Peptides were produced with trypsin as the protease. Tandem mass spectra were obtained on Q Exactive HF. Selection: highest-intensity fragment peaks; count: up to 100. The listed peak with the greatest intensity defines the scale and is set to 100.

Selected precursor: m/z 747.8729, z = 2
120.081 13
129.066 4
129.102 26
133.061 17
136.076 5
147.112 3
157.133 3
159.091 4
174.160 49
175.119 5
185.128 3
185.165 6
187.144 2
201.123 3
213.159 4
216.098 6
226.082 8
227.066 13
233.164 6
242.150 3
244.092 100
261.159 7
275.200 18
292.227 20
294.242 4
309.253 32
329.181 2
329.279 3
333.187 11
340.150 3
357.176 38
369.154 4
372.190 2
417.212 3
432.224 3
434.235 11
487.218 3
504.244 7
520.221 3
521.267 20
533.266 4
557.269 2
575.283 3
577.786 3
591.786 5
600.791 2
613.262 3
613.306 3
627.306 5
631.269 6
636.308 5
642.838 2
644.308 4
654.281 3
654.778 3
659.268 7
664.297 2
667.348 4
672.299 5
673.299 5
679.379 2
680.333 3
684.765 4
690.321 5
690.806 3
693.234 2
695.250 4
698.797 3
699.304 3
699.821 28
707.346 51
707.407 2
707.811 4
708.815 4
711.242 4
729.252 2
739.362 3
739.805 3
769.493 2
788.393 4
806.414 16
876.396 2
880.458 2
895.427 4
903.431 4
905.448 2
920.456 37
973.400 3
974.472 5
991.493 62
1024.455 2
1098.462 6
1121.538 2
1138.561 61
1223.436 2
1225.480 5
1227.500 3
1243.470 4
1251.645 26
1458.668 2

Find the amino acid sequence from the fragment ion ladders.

Precursor m/z 747.8729 at 2+ works out to 1493.731 Da neutral mass.

The y ions, taken from the C-terminus, build up from water plus a proton (19.018):
y1 175.119: +156.101 = R
y3 333.187: +158.068 = a gap consistent with A + S, or G + T
y4 434.235: +101.048 = T
y5 521.267: +87.032 = S
y6 707.346: +186.079 = W
y7 806.414: +99.068 = V
y8 920.456: +114.042 = N
y9 991.493: +71.037 = A
y10 1138.561: +147.068 = F
y11 1251.645: +113.084 = L/I
Beyond the last y ion, up to the whole peptide (MH+): 243.09 = a gap consistent with D + Q, or E + N, or G + W

b series (read from the N-terminus; start 1.007, a proton):
b2 244.092: +243.085 = a gap consistent with D + Q, or E + N, or G + W
b3 357.176: +113.084 = L/I
b4 504.244: +147.068 = F
b5 575.283: +71.039 = A
b7 788.393: +213.110 = a gap consistent with G + R, or N + V
b8 974.472: +186.079 = W

So far the sequence reads <243.085>LFANVWST<158.068>R, with masses in place of the unread parts. L is written for L/I.

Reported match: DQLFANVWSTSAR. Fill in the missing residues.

DQ accounts for the 243.085 gap (calc. 243.086).
SA accounts for the 158.068 gap (calc. 158.069).
Calculated mass 1493.726 Da; observed 1493.731 Da.

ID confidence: high, 99%
Assigned peaks:
* 175.119 = y1
* 333.187 = y3
* 434.235 = y4
* 521.267 = y5
* 707.346 = y6
* 806.414 = y7
* 920.456 = y8
* 991.493 = y9
* 1138.561 = y10
* 1251.645 = y11
* 244.092 = b2
* 357.176 = b3
* 504.244 = b4
* 575.283 = b5
* 788.393 = b7
* 974.472 = b8
* 417.212 = y4-NH3
* 690.321 = y6-NH3
* 903.431 = y8-NH3
* 1121.538 = y10-NH3
* 226.082 = b2-H2O
* 227.066 = b2-NH3
* 340.150 = b3-NH3
* 487.218 = b4-NH3
* 557.269 = b5-H2O
* 672.299 = b6-NH3
* 216.098 = a2
* 329.181 = a3
* 739.362 = parent-NH3++
* 233.164 = int(LF-CO)
* 242.150 = int(QL)
* 261.159 = int(LF)
* 432.224 = int(FANV)
* 120.081 = immonium F
* 159.091 = immonium W